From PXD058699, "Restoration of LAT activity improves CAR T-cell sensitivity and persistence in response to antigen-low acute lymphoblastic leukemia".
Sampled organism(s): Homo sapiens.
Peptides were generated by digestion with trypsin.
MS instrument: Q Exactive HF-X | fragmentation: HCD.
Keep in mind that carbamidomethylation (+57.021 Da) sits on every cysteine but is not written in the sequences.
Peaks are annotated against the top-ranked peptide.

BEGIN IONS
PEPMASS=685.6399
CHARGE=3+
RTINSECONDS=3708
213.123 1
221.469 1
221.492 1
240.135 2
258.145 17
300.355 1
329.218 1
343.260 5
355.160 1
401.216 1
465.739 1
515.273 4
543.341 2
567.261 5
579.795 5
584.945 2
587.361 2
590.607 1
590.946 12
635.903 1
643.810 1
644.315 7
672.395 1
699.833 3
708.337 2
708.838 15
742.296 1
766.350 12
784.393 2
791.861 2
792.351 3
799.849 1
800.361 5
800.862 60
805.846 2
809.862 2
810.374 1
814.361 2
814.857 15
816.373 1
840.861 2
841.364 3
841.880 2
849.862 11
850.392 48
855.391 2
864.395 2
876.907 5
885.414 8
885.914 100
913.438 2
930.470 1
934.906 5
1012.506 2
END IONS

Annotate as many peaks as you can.
343.260,y2
543.341,y4
401.216,y6^2
930.470,y7
465.739,y7^2
515.273,y8^2
579.795,y9^2
644.315,y10^2
708.838,y11^2
766.350,y12^2
934.906,y15^2
258.145,b3
784.393,y6-NH3
913.438,y7-NH3
1012.506,y8-NH3
699.833,y11-H2O^2
800.862,y13-H3PO4^2
850.392,y14-H3PO4^2
885.914,y15-H3PO4^2
240.135,b3-H2O

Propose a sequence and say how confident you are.
SVAVS[Phospho]DEEEVEEEAER[Label:13C(6)]R[Label:13C(6)]
Match probability: 99%
Could also be: none close

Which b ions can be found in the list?
b3.

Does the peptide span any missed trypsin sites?
None.

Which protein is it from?
ATPase MORC2 (MORC2, Q9Y6X9), residues 739 to 755.